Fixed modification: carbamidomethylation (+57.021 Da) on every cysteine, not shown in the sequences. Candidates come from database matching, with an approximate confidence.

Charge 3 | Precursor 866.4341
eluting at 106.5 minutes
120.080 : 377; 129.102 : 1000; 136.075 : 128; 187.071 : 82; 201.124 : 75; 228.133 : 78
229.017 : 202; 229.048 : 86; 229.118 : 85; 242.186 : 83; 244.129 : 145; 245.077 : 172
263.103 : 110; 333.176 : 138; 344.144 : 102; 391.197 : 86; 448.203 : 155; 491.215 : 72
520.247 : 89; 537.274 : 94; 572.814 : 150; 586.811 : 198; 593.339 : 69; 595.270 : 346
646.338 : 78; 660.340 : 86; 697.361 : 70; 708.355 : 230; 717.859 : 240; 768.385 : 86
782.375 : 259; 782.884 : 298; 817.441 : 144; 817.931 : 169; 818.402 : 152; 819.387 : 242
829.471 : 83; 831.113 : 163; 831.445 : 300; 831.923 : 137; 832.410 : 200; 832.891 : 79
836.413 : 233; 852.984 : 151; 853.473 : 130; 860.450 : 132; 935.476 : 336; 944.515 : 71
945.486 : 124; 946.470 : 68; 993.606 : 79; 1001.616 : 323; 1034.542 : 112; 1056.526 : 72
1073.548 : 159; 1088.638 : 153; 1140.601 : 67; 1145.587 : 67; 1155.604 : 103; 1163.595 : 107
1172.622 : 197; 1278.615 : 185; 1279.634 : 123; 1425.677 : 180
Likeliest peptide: KIDASKSVDEVFDEVVQIFDKEG
Certainty: confident
Competing matches: none
Modifications: none | Mass error: -4.0 ppm | From protein: UMP-CMP kinase (CMPK1, P30085) | Protein positions: 174-196 | Organism: Homo sapiens | Observed mass: 2596.280 Da | Order not shown by the fragments: K1-I2, D3-V8, K21-G23
Peaks accounted for:
120.080 : 377 (imm F); 129.102 : 1000 (?); 136.075 : 128 (?); 187.071 : 82 (y2-H2O); 201.124 : 75 (int ID-CO); 228.133 : 78 (int VQ)
229.017 : 202 (?); 229.048 : 86 (?); 229.118 : 85 (int ID); 242.186 : 83 (b2); 244.129 : 145 (int DK); 245.077 : 172 (int DE)
263.103 : 110 (int FD); 333.176 : 138 (y3); 344.144 : 102 (int VDE); 391.197 : 86 (int FDK); 448.203 : 155 (y4); 491.215 : 72 (int DEVF)
520.247 : 89 (?); 537.274 : 94 (b10++); 572.814 : 150 (?); 586.811 : 198 (b11++); 593.339 : 69 (?); 595.270 : 346 (y5)
646.338 : 78 (?); 660.340 : 86 (b12++); 697.361 : 70 (?); 708.355 : 230 (y6); 717.859 : 240 (b13++); 768.385 : 86 (?)
782.375 : 259 (b14++); 782.884 : 298 (?); 817.441 : 144 (?); 817.931 : 169 (?); 818.402 : 152 (y7-H2O); 819.387 : 242 (y7-NH3)
829.471 : 83 (b8); 831.113 : 163 (?); 831.445 : 300 (?); 831.923 : 137 (b15++); 832.410 : 200 (?); 832.891 : 79 (?)
836.413 : 233 (y7); 852.984 : 151 (?); 853.473 : 130 (?); 860.450 : 132 (prec-H2O+++); 935.476 : 336 (y8); 944.515 : 71 (b9)
945.486 : 124 (b17++); 946.470 : 68 (?); 993.606 : 79 (?); 1001.616 : 323 (?); 1034.542 : 112 (y9); 1056.526 : 72 (b10-NH3)
1073.548 : 159 (b10); 1088.638 : 153 (?); 1140.601 : 67 (?); 1145.587 : 67 (y10-H2O); 1155.604 : 103 (b11-NH3); 1163.595 : 107 (y10)
1172.622 : 197 (b11); 1278.615 : 185 (y11); 1279.634 : 123 (?); 1425.677 : 180 (y12)

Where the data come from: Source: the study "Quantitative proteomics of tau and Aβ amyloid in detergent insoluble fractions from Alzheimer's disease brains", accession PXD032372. organism=Homo sapiens. Protein digestion was performed with Lys-N. Note that the data were acquired on Orbitrap Eclipse with HCD fragmentation.